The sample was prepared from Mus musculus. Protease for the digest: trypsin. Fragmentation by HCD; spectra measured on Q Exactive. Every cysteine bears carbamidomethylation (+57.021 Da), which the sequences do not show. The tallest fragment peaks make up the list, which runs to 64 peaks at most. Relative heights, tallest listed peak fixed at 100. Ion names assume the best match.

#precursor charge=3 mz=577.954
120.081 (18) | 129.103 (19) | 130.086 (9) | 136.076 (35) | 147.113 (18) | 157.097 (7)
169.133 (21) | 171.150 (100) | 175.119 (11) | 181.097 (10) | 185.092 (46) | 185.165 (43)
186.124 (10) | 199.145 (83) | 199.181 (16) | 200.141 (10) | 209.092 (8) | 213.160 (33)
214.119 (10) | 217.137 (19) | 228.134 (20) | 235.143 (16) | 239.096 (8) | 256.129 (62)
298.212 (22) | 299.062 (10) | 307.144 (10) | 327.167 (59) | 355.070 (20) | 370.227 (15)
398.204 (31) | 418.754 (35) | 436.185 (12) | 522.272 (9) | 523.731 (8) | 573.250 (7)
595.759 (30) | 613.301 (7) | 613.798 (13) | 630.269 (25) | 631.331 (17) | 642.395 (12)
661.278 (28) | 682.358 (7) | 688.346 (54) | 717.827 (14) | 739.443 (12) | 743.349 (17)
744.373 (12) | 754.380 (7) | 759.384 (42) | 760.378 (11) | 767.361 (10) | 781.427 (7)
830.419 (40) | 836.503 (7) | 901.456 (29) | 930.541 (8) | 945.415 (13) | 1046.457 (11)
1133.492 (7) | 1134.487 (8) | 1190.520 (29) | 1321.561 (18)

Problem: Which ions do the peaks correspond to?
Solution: y1 147.113, y3 436.185, y4 573.250, y5 630.269, y6 743.349, y8 945.415, y9 1046.457, y9^2 523.731, y10 1133.492, y11 1190.520, y11^2 595.759, y12 1321.561, y12^2 661.278, y13^2 717.827, y14^2 767.361, b2 199.145, b3 298.212, y1-18 129.103, y1-17 130.086, a2 171.150, y10 13C 1134.487

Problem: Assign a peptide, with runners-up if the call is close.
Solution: VVVLMGSTSDLGHCEK
Chance of being right: 99%

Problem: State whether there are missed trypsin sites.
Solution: Zero.

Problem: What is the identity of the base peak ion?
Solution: Ion: a2. m/z: 171.150. Corresponds to the first 2 residues (VV), charge 1+, minus CO.

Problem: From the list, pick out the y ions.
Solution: y1, y3, y4, y5, y6, y8, y9, y10, y11, y12, y13 and y14.

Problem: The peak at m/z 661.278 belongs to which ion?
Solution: m/z 661.278: y12^2, the last 12 residues (MGSTSDLGHCEK), charge 2+.